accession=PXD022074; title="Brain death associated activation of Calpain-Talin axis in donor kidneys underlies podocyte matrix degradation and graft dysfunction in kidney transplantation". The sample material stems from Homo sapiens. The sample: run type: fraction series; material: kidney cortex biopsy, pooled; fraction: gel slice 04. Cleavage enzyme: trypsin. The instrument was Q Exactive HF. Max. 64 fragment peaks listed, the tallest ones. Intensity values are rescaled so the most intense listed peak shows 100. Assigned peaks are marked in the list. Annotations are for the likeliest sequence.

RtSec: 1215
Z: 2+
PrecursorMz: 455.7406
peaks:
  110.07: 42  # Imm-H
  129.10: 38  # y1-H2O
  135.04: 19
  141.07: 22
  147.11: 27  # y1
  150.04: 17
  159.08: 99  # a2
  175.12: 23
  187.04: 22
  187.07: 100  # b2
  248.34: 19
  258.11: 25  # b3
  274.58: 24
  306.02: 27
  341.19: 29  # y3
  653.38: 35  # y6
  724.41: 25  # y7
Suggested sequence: GEAAQLGHK
ID confidence: 0.99
Not ruled out: n/a
Monoisotopic mass: 909.4668 Da
Bonds covered: 4 of 8
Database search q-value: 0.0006
Protein match: Talin-2 (TLN2, Q9Y4G6)
Residues: 1724-1732
Protein's organism: Homo sapiens
Precursor neutral mass: 909.467 Da